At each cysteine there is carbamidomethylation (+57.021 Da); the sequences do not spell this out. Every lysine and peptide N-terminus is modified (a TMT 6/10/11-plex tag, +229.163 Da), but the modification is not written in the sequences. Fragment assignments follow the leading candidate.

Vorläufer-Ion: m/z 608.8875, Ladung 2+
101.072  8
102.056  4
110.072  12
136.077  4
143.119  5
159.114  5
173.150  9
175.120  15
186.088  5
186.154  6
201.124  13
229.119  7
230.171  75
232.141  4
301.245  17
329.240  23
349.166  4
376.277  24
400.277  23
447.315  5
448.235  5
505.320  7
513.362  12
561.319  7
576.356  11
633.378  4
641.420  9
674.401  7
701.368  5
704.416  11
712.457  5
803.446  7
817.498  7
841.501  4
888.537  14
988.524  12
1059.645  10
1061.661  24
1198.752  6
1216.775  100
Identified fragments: 1216.775 precursor; 230.171 whole tag; 376.277 y1; 329.240 b1; 400.277 b2; 301.245 a1; 888.537 y6; 513.362 b3; 576.356 y3; 704.416 y4; 641.420 b4; 101.072 imm. Q; 817.498 y5; 505.320 y2; 712.457 b5; 841.501 b6; 102.056 imm. E
Proposed peptide: VAIQAEK
Estimated confidence: very strong
Close rivals: none in contention
PTMs: only the fixed ones | Error: +1.0 ppm | Backbone bonds with an ion: 6 of 6 | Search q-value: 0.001 | Order not shown by the fragments: none

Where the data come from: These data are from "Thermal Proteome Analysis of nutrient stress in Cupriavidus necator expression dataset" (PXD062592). Sample species: Cupriavidus necator H16. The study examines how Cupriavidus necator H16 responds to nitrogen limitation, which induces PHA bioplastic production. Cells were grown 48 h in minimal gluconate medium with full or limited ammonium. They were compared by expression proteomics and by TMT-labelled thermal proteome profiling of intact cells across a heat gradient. Sample details: strain: H16; material: cells. Digestion: trypsin. Mass spectrometer used: Q Exactive. Where isotope peaks gave a fragment's charge, it was converted to its singly charged m/z.